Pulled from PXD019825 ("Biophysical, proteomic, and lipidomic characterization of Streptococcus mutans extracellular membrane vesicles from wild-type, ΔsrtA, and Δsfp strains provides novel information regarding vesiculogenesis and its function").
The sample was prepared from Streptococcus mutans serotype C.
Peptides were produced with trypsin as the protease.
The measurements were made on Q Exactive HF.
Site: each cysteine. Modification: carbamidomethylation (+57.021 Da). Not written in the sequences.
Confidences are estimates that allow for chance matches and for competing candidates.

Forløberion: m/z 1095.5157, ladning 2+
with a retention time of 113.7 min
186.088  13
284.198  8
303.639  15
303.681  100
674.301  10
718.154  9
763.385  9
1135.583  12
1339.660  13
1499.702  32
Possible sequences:
  ANMGFGICGFSN[+0.9840]TVDSLSAIK (prob. 50%)
Marked peaks:
186.088  13 b2
284.198  8 none
303.639  15 none
303.681  100 none
674.301  10 b7-NH3
718.154  9 none
763.385  9 none
1135.583  12 y11
1339.660  13 y13
1499.702  32 y14